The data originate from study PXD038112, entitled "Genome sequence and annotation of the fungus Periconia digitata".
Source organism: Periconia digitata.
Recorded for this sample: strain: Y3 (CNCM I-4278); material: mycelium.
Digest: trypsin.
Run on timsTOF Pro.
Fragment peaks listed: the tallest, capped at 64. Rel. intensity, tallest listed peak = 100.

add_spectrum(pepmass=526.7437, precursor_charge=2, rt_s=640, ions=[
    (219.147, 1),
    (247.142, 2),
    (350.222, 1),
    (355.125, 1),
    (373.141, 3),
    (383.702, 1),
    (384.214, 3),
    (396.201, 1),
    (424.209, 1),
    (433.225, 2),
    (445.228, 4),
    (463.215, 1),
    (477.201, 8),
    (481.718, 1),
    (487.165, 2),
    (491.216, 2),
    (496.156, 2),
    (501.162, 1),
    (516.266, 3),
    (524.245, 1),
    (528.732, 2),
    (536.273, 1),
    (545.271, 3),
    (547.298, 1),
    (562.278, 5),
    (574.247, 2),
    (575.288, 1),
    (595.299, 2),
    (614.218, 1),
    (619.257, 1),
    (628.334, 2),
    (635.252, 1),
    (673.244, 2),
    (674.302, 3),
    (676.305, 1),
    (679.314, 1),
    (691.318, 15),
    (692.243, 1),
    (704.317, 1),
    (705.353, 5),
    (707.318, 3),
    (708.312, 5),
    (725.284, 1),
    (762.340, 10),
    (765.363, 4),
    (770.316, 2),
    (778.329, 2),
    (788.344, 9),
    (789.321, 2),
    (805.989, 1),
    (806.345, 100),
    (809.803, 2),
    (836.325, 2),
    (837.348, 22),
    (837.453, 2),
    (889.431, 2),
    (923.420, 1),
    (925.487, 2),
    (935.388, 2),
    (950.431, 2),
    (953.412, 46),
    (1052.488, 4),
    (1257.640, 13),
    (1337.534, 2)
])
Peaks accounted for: 562.278 y_5, 691.318 y_6, 806.345 y_7, 953.412 y_8, 247.142 b_2, 789.321 y_7-17, 219.147 a_2
Plausible peptides:
  VFDEQDTAK [99%]
Precursor error: -8.9 ppm | Intensity explained: 51% | Measured neutral mass: 1051.473 Da